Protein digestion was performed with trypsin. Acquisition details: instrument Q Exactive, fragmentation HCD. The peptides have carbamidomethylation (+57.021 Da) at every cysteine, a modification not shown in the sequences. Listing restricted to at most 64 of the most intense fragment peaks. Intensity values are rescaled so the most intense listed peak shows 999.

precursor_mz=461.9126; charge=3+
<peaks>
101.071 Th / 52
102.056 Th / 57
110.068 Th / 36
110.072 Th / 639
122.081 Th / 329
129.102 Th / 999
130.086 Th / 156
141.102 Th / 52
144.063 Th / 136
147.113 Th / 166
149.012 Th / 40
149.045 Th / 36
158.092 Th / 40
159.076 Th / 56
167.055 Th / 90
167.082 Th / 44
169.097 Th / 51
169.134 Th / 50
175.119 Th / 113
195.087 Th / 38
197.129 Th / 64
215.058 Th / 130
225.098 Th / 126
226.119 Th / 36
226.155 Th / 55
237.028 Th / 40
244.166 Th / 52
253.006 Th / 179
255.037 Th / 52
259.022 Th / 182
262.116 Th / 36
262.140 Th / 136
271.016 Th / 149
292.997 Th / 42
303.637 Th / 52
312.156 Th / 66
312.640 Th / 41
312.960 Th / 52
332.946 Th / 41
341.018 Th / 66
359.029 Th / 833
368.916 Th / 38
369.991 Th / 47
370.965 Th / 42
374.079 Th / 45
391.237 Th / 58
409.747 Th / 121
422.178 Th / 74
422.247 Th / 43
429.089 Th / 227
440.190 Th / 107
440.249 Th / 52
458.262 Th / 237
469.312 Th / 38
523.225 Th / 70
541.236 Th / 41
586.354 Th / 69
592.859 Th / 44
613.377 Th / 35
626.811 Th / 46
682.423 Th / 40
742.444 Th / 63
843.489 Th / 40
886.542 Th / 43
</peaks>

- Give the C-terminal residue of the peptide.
  That is lysine (K).

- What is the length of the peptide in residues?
  The peptide is 14 residues long.

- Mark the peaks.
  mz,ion
110.072,Imm-H
129.102,y1-H2O
130.086,y1-NH3
147.113,y1
225.098,b2
262.116,b6-H2O²⁺
262.140,y2
312.156,int. PVD
312.640,b7-H2O²⁺
422.178,b5-H2O
422.247,y8²⁺
440.190,b5
440.249,y4-H2O
458.262,y4
523.225,b6-H2O
541.236,b6
586.354,y5
742.444,y7
843.489,y8

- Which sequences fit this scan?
  1) HSGSATTGVKPVDK (0.99)

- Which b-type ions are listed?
  b2, b5 and b6.

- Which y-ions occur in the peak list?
  y1, y2, y4, y5, y7 and y8.